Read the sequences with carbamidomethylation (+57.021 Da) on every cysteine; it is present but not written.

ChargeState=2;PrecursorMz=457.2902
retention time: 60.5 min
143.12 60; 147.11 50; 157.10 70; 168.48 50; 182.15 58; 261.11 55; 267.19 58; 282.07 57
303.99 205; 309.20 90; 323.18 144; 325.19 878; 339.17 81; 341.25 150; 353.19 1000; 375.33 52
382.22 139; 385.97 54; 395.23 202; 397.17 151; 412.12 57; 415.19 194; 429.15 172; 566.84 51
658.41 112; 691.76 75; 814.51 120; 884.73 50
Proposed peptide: VGVGEILVK [very likely, 90%]
Modified residues: none | Monoisotopic mass: 912.5644 Da | Precursor error: +1.6 ppm | Bond coverage: 4 of 8 | Species: Danio rerio | Order not shown by the fragments: G4-V8
Labelled peaks: 814.51 = y8+ | 658.41 = y6+ | 157.10 = b2+ | 147.11 = y1+

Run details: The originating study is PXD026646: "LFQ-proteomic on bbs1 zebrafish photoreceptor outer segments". The biological material was derived from Danio rerio. Recorded for this sample: material: photoreceptor outer segments (retina); genotype: bbs1 knockout; time: adult, 5 months; extract: sucrose gradient enriched outer segments. Digest: trypsin. The peptide ions were fragmented by HCD; the mass spectrometer was Q Exactive HF.